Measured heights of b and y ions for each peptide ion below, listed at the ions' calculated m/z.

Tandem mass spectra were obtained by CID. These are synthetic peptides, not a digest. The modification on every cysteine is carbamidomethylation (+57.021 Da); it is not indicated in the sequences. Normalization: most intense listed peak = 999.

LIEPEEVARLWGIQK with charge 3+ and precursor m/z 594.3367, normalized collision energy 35
223.142:1 y4++, 227.175:146 b2+, 275.171:1 y2+, 316.182:1 y5++, 356.218:72 b3+, 372.724:1 y6++, 388.255:2 y3+, 445.277:15 y4+,
450.774:11 y7++, 453.271:1 b4+, 486.293:35 y8++, 519.285:45 b9++, 535.827:23 y9++, 575.827:6 b10++, 582.313:2 b5+, 600.348:10 y10++,
631.356:9 y5+, 664.870:9 y11++, 668.867:3 b11++, 711.356:3 b6+, 713.396:999 y12++, 744.440:5 y6+, 777.917:916 y13++, 810.424:1 b7+,
817.949:3 b14++, 834.459:94 y14++, 881.461:1 b8+, 900.541:1 y7+, 971.578:1 y8+, 1037.563:1 b9+, 1070.647:1 y9+, 1150.647:1 b10+,
1328.732:1 y11+, 1336.726:1 b11+, 1393.747:1 b12+

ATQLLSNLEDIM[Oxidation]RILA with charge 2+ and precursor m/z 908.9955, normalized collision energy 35
301.151:10 b3+, 316.223:1 y3+, 414.235:34 b4+, 472.324:25 y4+, 527.319:60 b5+, 545.302:7 y9++, 602.324:1 y10++, 614.351:50 b6+,
619.360:45 y5+, 702.382:11 y12++, 728.394:26 b7+, 732.444:40 y6+, 751.388:330 b13++, 758.924:48 y13++, 807.930:859 b14++, 822.953:36 y14++,
841.478:134 b8+, 847.471:140 y7+, 864.472:999 b15++, 873.477:59 y15++, 970.520:36 b9+, 976.513:73 y8+, 1085.547:27 b10+, 1089.597:64 y9+,
1198.631:34 b11+, 1203.640:104 y10+, 1290.672:115 y11+, 1345.667:20 b12+, 1403.756:35 y12+, 1501.768:20 b13+, 1516.840:6 y13+, 1614.852:6 b14+

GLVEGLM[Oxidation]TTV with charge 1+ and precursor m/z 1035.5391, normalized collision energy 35
320.182:4 y3+, 399.224:11 b4+, 456.245:16 b5+, 467.217:182 y4+, 569.329:229 b6+, 580.301:46 y5+, 637.323:120 y6+, 716.365:454 b7+,
766.365:458 y7+, 817.412:486 b8+, 865.434:325 y8+, 918.460:999 b9+, 978.518:3 y9+

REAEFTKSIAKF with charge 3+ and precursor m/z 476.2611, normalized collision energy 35
166.086:274 y1+, 183.113:5 y3++, 283.171:10 y5++, 286.151:22 b2+, 294.181:85 y2+, 317.153:5 b5++, 347.218:67 y6++, 357.188:48 b3+,
365.218:81 y3+, 367.677:33 b6++, 397.742:50 y7++, 431.725:117 b7++, 486.231:264 b4+, 531.783:65 b9++, 535.798:23 y9++, 565.334:315 y5+,
567.301:281 b10++, 571.316:13 y10++, 631.349:999 b11++, 633.299:217 b5+, 635.838:12 y11++, 693.429:67 y6+, 734.347:310 b6+, 794.477:16 y7+,
862.442:69 b7+, 949.474:6 b8+, 1062.558:16 b9+, 1070.588:2 y9+, 1133.595:15 b10+

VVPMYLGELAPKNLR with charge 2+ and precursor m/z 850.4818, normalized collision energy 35
288.203:1 y2+, 296.197:1 b3+, 402.246:5 y3+, 406.261:1 y7++, 427.237:1 b4+, 499.293:3 y9++, 530.341:3 y4+, 555.835:6 y10++,
590.301:9 b5+, 627.394:140 y5+, 637.367:32 y11++, 698.431:79 y6+, 703.385:27 b6+, 706.884:2 b13++, 751.413:999 y13++, 760.406:6 b7+,
763.426:1 b14++, 800.948:23 y14++, 811.515:46 y7+, 889.449:13 b8+, 940.557:19 y8+, 997.579:101 y9+, 1002.533:23 b9+, 1073.570:35 b10+,
1110.663:42 y10+, 1170.623:1 b11+, 1273.726:17 y11+, 1298.718:1 b12+, 1404.767:4 y12+, 1412.761:2 b13+, 1501.820:22 y13+, 1525.845:4 b14+